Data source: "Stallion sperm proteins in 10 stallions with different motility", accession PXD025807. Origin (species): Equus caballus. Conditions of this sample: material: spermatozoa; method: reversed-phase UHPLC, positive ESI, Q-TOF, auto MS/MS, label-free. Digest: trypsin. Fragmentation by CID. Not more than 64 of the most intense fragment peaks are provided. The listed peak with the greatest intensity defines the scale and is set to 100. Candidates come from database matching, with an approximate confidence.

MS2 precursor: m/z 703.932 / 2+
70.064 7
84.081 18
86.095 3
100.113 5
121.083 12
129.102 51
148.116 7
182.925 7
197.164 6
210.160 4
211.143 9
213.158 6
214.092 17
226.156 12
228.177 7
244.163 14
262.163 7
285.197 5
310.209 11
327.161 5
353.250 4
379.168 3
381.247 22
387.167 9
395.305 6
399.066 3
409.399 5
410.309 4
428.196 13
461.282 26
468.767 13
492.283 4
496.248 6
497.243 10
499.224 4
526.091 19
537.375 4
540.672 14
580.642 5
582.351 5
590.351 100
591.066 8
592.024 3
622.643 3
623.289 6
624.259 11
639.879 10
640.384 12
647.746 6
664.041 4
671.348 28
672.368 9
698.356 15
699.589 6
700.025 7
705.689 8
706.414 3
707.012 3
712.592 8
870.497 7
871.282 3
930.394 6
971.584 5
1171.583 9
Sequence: KVPIVAKPGLC[Carbamidomethyl]PK (90%)
Modifications: carbamidomethylation on C11
Monoisotopic mass: 1405.8479 Da
Matched intensity: 49%
Cleavages seen: 5 of 12
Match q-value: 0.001
Protein match: Peptidase inhibitor 3 (PI3, F6ZRN7)
Location: 66-78
Explained peaks: 590.351 y11^2 | 129.102 y1-H2O | 671.348 y6 | 381.247 internal-PIVA | 84.081 imm. K-NH3 | 244.163 y2 | 428.196 internal-PGLC[Carbamidomethyl] | 640.384 y12^2 iso1 | 226.156 y2-H2O | 639.879 y12^2 | 211.143 b2-NH3 | 387.167 y3-NH3 | 870.497 y8 | 70.064 imm. P | 582.351 b11^2 | 537.375 b5 | 210.160 b2-H2O | 86.095 imm. L/I